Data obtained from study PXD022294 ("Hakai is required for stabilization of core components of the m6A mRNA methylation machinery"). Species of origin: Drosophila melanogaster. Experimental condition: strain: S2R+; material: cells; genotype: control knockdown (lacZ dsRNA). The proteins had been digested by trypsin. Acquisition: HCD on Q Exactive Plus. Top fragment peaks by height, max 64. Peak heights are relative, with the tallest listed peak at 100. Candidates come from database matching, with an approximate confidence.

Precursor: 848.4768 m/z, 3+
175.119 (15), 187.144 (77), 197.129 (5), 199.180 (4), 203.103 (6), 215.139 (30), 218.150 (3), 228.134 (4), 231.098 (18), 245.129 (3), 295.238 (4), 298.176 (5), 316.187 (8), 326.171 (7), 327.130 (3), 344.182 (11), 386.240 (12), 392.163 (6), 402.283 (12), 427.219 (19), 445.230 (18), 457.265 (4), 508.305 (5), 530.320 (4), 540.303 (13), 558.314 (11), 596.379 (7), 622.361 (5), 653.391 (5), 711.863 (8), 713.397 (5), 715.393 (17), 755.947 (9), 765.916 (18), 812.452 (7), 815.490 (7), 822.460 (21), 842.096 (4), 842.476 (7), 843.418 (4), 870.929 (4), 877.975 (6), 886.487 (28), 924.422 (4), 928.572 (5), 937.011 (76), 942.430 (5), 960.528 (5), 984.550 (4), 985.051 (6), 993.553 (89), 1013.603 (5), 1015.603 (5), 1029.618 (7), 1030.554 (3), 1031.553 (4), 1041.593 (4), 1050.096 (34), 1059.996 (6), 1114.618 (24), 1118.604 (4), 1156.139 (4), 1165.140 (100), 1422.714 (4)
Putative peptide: TITEILTQLTGEIDRQITDVKR (99%)
Molecular formula: C109H191N31O38; Explained intensity: 80%; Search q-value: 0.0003; Protein: Nuclear pore complex protein Nup88 (mbo, Q9GYU8); Residues: 674-695; Precursor neutral mass: 2542.409 Da; Residues whose order the peaks leave open: T1-I2, G11-E12, I13-D14, R15-D19, V20-K21
Fragment ions: y1 (175.119), y3 (402.283), y8 (1015.603), y8^2+ (508.305), y10^2+ (622.361), y12^2+ (715.393), y13^2+ (765.916), y14^2+ (822.460), y15^2+ (886.487), y16^2+ (937.011), y17^2+ (993.553), y18^2+ (1050.096), y20^2+ (1165.140), b2 (215.139), b3 (316.187), b4 (445.230), b5 (558.314), y15-NH3^2+ (877.975), y17-H2O^2+ (984.550), y20-H2O^2+ (1156.139), b2-H2O (197.129), b3-H2O (298.176), b4-H2O (427.219), b5-H2O (540.303), b6-H2O (653.391), a2 (187.144), a5 (530.320), precursor-H2O^3+ (842.476), internal TE-CO (203.103), internal TE (231.098), internal ITE-H2O (326.171), internal ITE (344.182), internal ITEI (457.265), y17-H2O^2+ iso1 (985.051)